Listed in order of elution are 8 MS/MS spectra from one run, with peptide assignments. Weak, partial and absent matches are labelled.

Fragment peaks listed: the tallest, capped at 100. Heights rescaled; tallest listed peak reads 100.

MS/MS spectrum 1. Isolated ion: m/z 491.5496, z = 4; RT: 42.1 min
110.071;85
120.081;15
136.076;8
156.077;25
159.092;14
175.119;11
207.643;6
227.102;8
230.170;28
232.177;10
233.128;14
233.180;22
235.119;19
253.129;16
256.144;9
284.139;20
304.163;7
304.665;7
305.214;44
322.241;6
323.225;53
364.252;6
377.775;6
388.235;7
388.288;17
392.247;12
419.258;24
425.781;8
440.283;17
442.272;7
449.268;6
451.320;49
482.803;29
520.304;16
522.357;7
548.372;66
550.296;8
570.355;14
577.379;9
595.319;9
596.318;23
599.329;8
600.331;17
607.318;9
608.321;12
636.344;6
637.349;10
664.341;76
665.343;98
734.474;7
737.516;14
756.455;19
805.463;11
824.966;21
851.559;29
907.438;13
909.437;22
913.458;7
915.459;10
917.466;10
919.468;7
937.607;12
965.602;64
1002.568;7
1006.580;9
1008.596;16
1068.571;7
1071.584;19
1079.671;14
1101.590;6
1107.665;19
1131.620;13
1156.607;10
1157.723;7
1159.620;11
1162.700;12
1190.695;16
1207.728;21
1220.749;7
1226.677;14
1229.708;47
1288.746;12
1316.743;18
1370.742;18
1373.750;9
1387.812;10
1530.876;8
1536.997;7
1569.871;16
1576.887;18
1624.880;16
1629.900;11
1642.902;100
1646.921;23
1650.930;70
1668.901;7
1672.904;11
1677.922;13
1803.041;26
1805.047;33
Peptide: (tmtpro)-K(tmtpro)NIQDSVPK(tmtpro) + a sodium ion in place of a proton (+21.982 Da) (site open)
Reliability: 0.40
Measured neutral mass: 1962.169 Da
Annotated peaks: intact tag = 305.21; y1 = 451.32; y2 = 548.37; y4 = 734.47; b1 = 737.52; b2 = 851.56; y8 = 1226.68; b5 = 1229.71; a6 = 1288.75; b6 = 1316.74

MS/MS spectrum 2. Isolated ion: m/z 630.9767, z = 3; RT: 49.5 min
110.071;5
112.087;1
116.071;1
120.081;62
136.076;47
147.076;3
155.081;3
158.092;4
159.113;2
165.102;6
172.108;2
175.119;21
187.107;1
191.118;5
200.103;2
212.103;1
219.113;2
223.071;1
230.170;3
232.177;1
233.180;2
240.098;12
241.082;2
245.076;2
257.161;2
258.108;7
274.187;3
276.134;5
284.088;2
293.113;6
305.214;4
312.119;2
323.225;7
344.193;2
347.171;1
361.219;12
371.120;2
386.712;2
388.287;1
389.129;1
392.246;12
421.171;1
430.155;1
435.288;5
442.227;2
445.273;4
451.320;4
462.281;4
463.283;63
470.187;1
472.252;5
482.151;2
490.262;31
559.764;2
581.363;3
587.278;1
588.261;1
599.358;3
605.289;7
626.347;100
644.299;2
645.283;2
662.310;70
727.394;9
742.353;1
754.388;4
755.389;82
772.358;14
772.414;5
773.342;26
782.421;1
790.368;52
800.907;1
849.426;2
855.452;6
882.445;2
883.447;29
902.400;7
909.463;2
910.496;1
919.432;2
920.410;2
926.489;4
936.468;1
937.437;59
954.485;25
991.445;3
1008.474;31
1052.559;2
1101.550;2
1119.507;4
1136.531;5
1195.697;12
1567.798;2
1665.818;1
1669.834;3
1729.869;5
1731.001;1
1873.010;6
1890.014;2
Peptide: (tmtpro)-SAYEQAFQGDESVR
Reliability: 0.99
Calculated monoisotopic mass: 1889.9080 Da
Bond coverage: 13 of 13
Measured neutral mass: 1889.908 Da
Residues the ladder does not order: none
Annotated peaks: immonium R-17 = 112.09; immonium F = 120.08; immonium Y = 136.08; y1-17 = 158.09; int. SV-28 = 159.11; y3-18^2 = 172.11; y1 = 175.12; int. SV = 187.11; int. AF-28 = 191.12; int. QA = 200.10; int. AF = 219.11; int. EQ-18 = 240.10; int. DE = 245.08; y2-17 = 257.16; int. EQ = 258.11; y2 = 274.19; int. FQ = 276.13; int. YE = 293.11; intact tag = 305.21; y3-17 = 344.19; int. QAF = 347.17; y3 = 361.22; int. GDES = 389.13; b1 = 392.25; int. YEQ = 421.17; int. QGDE = 430.16; a2 = 435.29; b2-18 = 445.27; b2 = 463.28; y4-18 = 472.25; y4 = 490.26; y10-18^2 = 559.76; y5-18 = 587.28; y5-17 = 588.26; y5 = 605.29; b3 = 626.35; y6-18 = 644.30; y6-17 = 645.28; y6 = 662.31; a4 = 727.39; b4 = 755.39; y7-18 = 772.36; y7-17 = 773.34; y7 = 790.37; a5 = 855.45; b5 = 883.45; y8-18 = 919.43; y8-17 = 920.41; a6 = 926.49; b6-18 = 936.47; y8 = 937.44; b6 = 954.49; y9-17 = 991.45; y9 = 1008.47; b7 = 1101.55; y10-17 = 1119.51; y10 = 1136.53

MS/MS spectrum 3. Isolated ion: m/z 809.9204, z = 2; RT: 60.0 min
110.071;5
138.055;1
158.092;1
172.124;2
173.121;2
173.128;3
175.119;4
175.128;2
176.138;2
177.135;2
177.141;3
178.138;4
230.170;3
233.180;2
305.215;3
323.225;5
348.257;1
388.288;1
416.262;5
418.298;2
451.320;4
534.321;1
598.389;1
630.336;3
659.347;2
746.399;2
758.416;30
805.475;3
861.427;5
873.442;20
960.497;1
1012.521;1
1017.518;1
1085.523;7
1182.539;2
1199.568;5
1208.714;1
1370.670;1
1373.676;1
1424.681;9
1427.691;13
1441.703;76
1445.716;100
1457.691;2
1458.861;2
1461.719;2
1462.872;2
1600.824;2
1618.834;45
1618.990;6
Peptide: no reliable match
Measured neutral mass: 1617.826 Da

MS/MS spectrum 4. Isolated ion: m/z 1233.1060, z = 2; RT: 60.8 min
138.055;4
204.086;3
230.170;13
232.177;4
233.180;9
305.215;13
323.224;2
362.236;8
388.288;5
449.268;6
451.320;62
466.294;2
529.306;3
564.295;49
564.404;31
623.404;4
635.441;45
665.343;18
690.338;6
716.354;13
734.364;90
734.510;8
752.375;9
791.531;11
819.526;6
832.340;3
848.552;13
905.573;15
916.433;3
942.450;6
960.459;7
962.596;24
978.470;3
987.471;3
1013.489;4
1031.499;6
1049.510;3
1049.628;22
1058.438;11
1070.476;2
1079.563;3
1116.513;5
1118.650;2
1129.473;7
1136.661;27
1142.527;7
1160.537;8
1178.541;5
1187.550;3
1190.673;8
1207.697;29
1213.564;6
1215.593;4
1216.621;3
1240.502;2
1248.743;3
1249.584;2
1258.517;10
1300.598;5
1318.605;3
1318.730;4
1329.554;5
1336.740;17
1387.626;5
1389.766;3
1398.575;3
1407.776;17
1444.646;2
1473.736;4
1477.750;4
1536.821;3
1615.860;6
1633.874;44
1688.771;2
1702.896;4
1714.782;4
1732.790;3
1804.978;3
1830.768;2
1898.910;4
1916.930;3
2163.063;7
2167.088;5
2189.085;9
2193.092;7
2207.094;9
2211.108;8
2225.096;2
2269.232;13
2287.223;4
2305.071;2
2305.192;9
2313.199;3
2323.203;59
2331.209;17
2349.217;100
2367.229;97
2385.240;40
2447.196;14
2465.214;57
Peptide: (tmtpro)-GSDTS(ph)PEAEASSGGGGVALK(tmtpro)
Reliability: 0.99
Calculated monoisotopic mass: 2464.1980 Da
Bond coverage: 19 of 19
Measured neutral mass: 2464.197 Da
Residues the ladder does not order: none
Annotated peaks: intact tag = 305.22; b1 = 362.24; b2 = 449.27; y1 = 451.32; b3 = 564.30; y2 = 564.40; y3 = 635.44; b4 = 665.34; b5-98 = 734.36; y4 = 734.51; y5 = 791.53; b5 = 832.34; y6 = 848.55; y7 = 905.57; y17-18^2 = 942.45; b7-98 = 960.46; y8 = 962.60; b8-98 = 1031.50; y9 = 1049.63; b7 = 1058.44; y10-18 = 1118.65; b8 = 1129.47; y10 = 1136.66; b9-98 = 1160.54; y11-17 = 1190.67; y11 = 1207.70; b9-18 = 1240.50; b9 = 1258.52; b11-98 = 1318.61; y12-18 = 1318.73; b10 = 1329.55; y12 = 1336.74; y13-18 = 1389.77; b11-18 = 1398.58; y13 = 1407.78; y14 = 1536.82; y15-18 = 1615.86; y15 = 1633.87; y16-98 = 1702.90; b17-98 = 1732.79; b17 = 1830.77; b19-98 = 1916.93; precursor = 2465.21

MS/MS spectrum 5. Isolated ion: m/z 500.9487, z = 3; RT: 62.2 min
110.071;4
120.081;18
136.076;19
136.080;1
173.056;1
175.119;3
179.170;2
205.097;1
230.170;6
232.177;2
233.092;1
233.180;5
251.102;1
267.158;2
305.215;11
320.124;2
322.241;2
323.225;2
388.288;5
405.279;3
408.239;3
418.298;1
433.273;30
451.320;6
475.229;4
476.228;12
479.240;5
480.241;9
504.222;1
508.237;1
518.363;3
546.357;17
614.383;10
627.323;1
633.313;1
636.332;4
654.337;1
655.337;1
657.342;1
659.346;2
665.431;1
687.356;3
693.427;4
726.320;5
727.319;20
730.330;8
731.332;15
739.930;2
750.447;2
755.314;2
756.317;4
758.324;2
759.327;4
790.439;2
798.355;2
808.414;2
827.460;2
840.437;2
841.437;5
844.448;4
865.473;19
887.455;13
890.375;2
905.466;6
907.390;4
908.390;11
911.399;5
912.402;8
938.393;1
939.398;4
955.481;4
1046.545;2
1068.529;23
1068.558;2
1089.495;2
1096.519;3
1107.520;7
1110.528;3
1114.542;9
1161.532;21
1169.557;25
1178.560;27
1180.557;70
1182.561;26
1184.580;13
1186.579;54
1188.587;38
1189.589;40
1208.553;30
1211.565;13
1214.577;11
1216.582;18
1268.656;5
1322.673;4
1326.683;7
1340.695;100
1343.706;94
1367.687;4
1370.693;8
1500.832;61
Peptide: (tmtpro)-QIFGDYK(tmtpro) plus a sodium ion in place of a proton (+21.982 Da), site not determined
Reliability: 0.40
Measured neutral mass: 1499.824 Da
Annotated peaks: immonium F = 120.08; immonium Y = 136.08; intact tag = 305.22; a1 = 405.28; b1 = 433.27; y1 = 451.32; a2 = 518.36; b2 = 546.36; y2 = 614.38; a3 = 665.43; b3 = 693.43; b4 = 750.45; y4 = 808.41; b5 = 887.46; y5 = 955.48; y6 = 1068.56; precursor = 1500.83

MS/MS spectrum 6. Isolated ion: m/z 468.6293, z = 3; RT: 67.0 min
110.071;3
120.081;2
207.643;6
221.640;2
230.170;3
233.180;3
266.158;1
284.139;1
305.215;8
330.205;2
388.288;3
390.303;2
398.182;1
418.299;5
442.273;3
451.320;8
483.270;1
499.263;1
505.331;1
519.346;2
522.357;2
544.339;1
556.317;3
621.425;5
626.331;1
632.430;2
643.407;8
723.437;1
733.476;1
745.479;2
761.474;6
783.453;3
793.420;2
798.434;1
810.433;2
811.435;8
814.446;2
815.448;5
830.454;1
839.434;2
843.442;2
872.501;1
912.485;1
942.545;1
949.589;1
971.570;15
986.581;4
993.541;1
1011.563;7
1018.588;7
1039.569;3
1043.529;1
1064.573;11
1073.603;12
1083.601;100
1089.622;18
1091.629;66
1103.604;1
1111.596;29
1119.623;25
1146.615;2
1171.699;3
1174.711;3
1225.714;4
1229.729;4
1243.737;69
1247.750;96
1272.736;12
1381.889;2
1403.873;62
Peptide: (tmtpro)-ITLEVAK(tmtpro) and a sodium ion in place of a proton (+21.982 Da), position not fixed by the fragments
Reliability: 0.40
Measured neutral mass: 1402.866 Da
Annotated peaks: intact tag = 305.22; a1 = 390.30; b1 = 418.30; y1 = 451.32; y2-17 = 505.33; b2 = 519.35; y2 = 522.36; y3 = 621.43; b3 = 632.43; b4 = 783.45; y6 = 986.58; precursor = 1403.87

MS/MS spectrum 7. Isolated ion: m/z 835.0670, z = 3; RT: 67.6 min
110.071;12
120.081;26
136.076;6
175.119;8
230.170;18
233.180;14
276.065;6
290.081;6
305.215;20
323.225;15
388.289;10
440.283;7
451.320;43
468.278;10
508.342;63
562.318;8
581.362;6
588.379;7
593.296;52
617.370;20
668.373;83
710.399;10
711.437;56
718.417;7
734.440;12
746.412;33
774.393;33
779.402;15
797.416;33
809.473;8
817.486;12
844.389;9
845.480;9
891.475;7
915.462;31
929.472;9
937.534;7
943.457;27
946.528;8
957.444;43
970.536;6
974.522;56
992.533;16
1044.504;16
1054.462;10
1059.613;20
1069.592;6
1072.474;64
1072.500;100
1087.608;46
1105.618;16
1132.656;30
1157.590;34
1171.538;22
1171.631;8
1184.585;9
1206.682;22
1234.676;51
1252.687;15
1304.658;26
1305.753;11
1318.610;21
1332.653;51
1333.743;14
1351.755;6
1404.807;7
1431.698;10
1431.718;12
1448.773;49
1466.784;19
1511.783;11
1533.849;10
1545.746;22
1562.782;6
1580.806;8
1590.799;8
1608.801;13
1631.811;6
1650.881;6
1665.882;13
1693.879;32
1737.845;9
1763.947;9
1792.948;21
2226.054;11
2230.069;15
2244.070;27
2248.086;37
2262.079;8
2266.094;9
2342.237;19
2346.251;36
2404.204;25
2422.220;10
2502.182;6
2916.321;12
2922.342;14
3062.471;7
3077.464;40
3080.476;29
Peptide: (tmtpro)-RSS(ph)EVEIFVDC(cam)EC(cam)GK(tmtpro)
Reliability: 0.35
Other candidates: (tmtpro)-RS(ph)SEVEIFVDC(cam)EC(cam)GK(tmtpro), 0.25
Measured neutral mass: 2502.179 Da
Annotated peaks, assuming the first: immonium F = 120.08; int. DC(cam) = 276.07; int. C(cam)E = 290.08; intact tag = 305.22; y1 = 451.32; y2 = 508.34; b7^2 = 593.30; b3-98 = 617.37; y3 = 668.37; b4-98 = 746.41; y4-18 = 779.40; y4 = 797.42; b4 = 844.39; b5-98 = 845.48; a5 = 915.46; b5 = 943.46; y5 = 957.44; b6-98 = 974.52; a6 = 1044.50; y6-18 = 1054.46; y6 = 1072.47; b6 = 1072.50; b7-98 = 1087.61; y7 = 1171.54; b8-98 = 1234.68; a8 = 1304.66; y8 = 1318.61; b8 = 1332.65; b9-98 = 1333.74; y9 = 1431.70; b9 = 1431.72; b10-98 = 1448.77; b11-98 = 1608.80; b12-98 = 1737.85

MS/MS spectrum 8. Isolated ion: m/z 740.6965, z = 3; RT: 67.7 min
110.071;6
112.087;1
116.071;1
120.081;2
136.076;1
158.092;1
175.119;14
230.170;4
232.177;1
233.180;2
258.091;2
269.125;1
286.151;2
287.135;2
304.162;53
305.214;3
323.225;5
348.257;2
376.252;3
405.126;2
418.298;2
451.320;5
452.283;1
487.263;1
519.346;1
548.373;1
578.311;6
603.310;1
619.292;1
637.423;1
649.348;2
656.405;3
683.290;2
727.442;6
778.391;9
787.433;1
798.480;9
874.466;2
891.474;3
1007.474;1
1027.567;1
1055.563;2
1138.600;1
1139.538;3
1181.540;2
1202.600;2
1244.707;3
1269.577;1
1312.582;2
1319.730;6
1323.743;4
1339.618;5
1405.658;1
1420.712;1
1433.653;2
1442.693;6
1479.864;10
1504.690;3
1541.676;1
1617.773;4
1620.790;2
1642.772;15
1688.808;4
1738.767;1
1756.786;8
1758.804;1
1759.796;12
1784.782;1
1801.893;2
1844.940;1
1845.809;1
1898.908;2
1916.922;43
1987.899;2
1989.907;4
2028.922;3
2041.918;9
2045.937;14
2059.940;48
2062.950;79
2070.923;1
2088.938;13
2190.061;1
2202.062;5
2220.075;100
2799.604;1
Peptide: unknown
Measured neutral mass: 2219.068 Da

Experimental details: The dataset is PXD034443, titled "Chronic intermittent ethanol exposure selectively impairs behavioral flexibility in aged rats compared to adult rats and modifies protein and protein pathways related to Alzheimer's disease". The sample analysed here came from Rattus norvegicus. Sample details: material: hippocampus; time: aged (70 weeks old at start); tmt mix: ethanol gavage and water gavage rats; fraction: 12. The proteins underwent trypsin digestion. Instrument = Q Exactive HF.